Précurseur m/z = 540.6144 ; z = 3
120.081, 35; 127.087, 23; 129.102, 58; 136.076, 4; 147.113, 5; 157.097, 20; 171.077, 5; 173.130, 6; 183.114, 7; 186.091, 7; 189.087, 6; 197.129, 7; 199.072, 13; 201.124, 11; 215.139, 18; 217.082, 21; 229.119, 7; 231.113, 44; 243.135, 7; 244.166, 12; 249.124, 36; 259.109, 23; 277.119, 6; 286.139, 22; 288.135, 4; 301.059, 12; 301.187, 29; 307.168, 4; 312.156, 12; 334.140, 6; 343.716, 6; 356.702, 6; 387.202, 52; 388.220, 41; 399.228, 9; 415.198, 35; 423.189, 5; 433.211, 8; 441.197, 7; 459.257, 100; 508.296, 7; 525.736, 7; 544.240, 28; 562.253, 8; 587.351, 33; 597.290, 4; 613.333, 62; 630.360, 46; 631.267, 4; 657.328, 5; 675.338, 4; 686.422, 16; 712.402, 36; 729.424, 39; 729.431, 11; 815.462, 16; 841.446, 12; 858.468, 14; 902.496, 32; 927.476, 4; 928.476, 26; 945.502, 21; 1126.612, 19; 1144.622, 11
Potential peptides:
  EFGVELSEVK[Carbamyl]ASGPK (probable, 90%)
PTMs: carbamylation on K10; Elemental formula: C71H114N18O25; Precursor error: +0.7 ppm; Explained intensity: 75%; Cleavages seen: 13 of 14; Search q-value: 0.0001; Source protein: Dihydrolipoyllysine-residue acetyltransferase component of pyruvate dehydrogenase complex (aceF, Q59638); Protein's organism: Pseudomonas aeruginosa
Fragment ions:
y1: 147.11
y2: 244.17
y3: 301.19
y4: 388.22
y5: 459.26
y6: 630.36
y7: 729.42
y8: 858.47
y9: 945.50
b2: 277.12
b3: 334.14
b4: 433.21
b5: 562.25
b6: 675.34
y1-H2O: 129.10
y6-NH3: 613.33
y6-NH3++: 307.17
y7-NH3: 712.40
y7-NH3++: 356.70
y8-NH3: 841.45
y9-NH3: 928.48
b2-H2O: 259.11
b4-H2O: 415.20
b5-H2O: 544.24
b6-H2O: 657.33
a2: 249.12
internal GV: 157.10
internal LS-CO: 173.13
internal LS-H2O: 183.11
internal SE-CO: 189.09
internal SE-H2O: 199.07
internal LS: 201.12
internal EL-CO: 215.14
internal SE: 217.08
internal VE: 229.12
internal EL: 243.14
internal GVE: 286.14
internal K[Carbamyl]ASG: 387.20
internal GVEL: 399.23
immonium F: 120.08

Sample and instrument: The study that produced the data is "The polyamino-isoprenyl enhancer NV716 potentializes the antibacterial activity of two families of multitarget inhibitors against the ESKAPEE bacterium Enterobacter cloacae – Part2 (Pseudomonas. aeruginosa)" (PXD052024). Sample origin: Pseudomonas aeruginosa BWHPSA046. Experimental condition: strain: PAO1; material: total cell lysate; extract: streptavidin enrichment of desthiobiotin-clicked proteins. Enzyme: trypsin. Data acquired on Q Exactive Plus. Peaks come from MaxQuant's processed lists, in which most multiply charged fragments are given as 1+.